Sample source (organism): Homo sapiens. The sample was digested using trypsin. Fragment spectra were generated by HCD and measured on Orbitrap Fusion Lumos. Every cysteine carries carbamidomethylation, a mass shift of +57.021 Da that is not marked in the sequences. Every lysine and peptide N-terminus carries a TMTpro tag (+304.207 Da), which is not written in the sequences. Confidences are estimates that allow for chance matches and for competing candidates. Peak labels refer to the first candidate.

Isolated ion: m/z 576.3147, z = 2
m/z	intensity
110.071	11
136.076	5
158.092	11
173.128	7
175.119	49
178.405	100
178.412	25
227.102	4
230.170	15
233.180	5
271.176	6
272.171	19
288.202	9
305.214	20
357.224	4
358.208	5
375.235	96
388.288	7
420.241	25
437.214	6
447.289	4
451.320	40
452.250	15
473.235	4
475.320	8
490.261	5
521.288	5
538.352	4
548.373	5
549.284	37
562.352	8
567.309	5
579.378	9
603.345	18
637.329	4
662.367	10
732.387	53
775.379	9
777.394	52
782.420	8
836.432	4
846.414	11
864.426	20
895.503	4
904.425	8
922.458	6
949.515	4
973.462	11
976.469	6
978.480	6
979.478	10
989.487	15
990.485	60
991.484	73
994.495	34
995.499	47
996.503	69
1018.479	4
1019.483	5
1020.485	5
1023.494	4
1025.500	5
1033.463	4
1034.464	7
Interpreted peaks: 158.092 is y1-NH3; 175.119 is y1; 271.176 is y2-NH3; 288.202 is y2; 305.214 is tag ion; 357.224 is y3-H2O; 358.208 is y3-NH3; 375.235 is y3; 420.241 is b1; 473.235 is y4-NH3; 490.261 is y4; 521.288 is a2; 549.284 is b2; 567.309 is precursor-H2O^2; 603.345 is y5; 662.367 is b3; 732.387 is y6; 777.394 is b4; 836.432 is a5; 846.414 is b5-H2O; 864.426 is b5
Peptide: DELDSLR
Estimated confidence: confident
Mods: only the fixed ones | Molecular formula: C42[13C]7H83N11[15N]2O18 | Error: -0.5 ppm | Matched intensity: 39% | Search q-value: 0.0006 | From protein: Protein Daple (CCDC88C, Q9P219) | Position in protein: 313-319 | Protein's organism: Homo sapiens